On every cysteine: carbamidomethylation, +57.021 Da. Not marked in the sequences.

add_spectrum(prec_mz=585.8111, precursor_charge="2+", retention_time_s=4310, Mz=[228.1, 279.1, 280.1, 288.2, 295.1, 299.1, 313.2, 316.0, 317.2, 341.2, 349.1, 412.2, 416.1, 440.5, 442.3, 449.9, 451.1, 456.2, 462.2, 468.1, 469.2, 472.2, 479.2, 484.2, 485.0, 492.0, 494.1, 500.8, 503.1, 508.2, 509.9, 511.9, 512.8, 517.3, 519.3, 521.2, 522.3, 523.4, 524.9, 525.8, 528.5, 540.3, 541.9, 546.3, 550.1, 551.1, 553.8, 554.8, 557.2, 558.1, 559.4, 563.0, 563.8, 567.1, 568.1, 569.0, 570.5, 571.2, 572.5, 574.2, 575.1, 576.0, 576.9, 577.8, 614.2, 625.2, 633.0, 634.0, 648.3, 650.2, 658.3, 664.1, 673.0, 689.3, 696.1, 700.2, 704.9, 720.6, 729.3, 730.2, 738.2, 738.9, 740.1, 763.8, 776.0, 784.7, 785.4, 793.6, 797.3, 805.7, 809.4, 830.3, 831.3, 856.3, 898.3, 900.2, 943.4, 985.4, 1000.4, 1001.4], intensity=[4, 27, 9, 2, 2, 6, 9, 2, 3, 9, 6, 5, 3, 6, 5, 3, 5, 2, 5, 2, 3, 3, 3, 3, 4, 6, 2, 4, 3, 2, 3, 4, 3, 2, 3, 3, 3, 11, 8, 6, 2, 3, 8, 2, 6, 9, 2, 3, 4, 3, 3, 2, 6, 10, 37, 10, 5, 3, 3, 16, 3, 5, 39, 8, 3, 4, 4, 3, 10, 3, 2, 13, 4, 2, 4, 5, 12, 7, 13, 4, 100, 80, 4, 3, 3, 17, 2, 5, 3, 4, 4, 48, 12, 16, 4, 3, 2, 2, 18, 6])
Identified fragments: 228.1 b3, 288.2 y2, 313.2 a4, 341.2 b4, 442.3 b5, 451.1 y3, 576.9 precursor-H2O^2, 614.2 y4, 729.3 y5, 730.2 y5 iso1, 830.3 y6, 831.3 y6 iso1, 943.4 y7, 1000.4 y8, 1001.4 y8 iso1
ID: GIGITDYYIR 0.99
Modified residues: none
Monoisotopic mass: 1169.6081 Da
Share of listed intensity explained: 22%
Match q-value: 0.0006
Source protein: Chromosome partition protein MukF (mukF, Q8XDG2)
Species: Escherichia coli
Measured neutral mass: 1169.608 Da
Stretches of unproven order: G1-I2, I9-R10

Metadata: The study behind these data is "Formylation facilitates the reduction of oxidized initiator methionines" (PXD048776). Organism of origin: Escherichia coli. The study asks how formylation or acetylation of initiator methionines affects their oxidation and their enzymatic reduction by methionine sulfoxide reductases. These two runs appear to be in vitro assays of a formylated MobB N-terminal substrate reduced by MsrA or by MsrB. Experimental condition: method: C18 nanoLC, Orbitrap Fusion Lumos, positive mode, DDA CID. Proteolysis was carried out with trypsin. For these spectra the fragmentation method was CID. Expect fragment mass errors of up to 0.5 m/z.